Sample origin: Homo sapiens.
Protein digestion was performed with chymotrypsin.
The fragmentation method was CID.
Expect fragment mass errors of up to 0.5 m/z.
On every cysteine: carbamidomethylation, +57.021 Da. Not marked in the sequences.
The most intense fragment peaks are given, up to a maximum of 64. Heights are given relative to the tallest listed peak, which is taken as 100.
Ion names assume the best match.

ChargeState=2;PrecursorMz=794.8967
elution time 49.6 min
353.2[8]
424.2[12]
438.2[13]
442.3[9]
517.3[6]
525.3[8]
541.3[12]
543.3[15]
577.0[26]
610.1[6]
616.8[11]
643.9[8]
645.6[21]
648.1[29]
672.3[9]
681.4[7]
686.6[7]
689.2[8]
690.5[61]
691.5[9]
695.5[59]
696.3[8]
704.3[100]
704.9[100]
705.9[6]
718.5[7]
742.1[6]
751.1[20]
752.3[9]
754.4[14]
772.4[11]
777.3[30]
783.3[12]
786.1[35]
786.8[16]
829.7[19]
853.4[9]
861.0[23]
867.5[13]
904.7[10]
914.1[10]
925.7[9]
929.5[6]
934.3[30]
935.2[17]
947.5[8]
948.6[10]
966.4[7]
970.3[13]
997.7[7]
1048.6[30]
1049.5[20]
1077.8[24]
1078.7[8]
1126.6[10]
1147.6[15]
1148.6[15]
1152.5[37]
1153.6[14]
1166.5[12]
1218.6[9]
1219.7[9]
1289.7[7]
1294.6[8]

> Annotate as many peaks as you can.
689.2 y5, 947.5 y7, 1048.6 y8, 525.3 y8^2, 1147.6 y9, 1218.6 y10, 610.1 y10^2, 1289.7 y11, 645.6 y11^2, 442.3 b5, 541.3 b6, 1166.5 b11, 1294.6 b12, 704.3 b13^2, 543.3 y4-NH3, 672.3 y5-NH3, 929.5 y7-H2O, 353.2 b4-H2O, 424.2 b5-H2O, 1148.6 b11-H2O, 786.1 parent-H2O^2, 1049.5 y8 13C, 1219.7 y10 13C

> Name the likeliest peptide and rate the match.
EAVAAVTEEEHKLY, 99%

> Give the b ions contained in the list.
b5, b6, b11, b12 and b13.

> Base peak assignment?
The peak at m/z 704.3 belongs to b13^2, i.e. the first 13 residues (EAVAAVTEEEHKL), charge 2+.

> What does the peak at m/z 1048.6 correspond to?
That peak, m/z 1048.6, is y8: the last 8 residues (TEEEHKLY), charge 1+.